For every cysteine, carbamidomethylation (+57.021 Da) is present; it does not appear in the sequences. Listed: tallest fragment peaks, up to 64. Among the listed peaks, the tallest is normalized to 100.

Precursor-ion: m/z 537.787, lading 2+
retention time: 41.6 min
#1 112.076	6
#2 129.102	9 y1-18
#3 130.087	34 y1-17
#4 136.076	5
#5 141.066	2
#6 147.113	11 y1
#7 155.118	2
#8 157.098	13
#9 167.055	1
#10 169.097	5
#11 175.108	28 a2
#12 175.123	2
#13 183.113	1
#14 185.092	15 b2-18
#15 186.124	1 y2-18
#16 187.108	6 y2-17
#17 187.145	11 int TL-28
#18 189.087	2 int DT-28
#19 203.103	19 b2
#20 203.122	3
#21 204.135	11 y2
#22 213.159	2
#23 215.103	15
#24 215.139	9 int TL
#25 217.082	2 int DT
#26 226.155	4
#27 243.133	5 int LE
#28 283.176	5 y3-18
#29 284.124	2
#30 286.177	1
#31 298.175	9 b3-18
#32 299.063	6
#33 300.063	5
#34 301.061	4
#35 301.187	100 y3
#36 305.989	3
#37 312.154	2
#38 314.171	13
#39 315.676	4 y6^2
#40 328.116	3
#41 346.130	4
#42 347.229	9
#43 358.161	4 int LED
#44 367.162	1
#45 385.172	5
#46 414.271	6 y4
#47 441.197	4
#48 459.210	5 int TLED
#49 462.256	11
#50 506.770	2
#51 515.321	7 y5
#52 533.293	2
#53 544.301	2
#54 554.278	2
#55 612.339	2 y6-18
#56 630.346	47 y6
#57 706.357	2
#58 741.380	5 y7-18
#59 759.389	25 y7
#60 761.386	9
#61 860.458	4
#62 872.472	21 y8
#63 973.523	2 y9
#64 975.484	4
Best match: TTLEDTLPGK
Estimated probability: 99%
Theoretical neutral mass: 1073.5605 Da
Explained intensity: 72%
Bonds covered: 9 of 9
Organism: Clostridioides difficile
Observed mass: 1073.559 Da
Order taken from the database: none

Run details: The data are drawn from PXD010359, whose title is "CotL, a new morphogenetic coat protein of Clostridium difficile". Biological source: Clostridioides difficile 630. Sample conditions: strain: 630; material: spores; extract: total spore proteins, urea 8 M. enzyme=trypsin. Spectra were acquired by HCD fragmentation; the instrument was Q Exactive HF.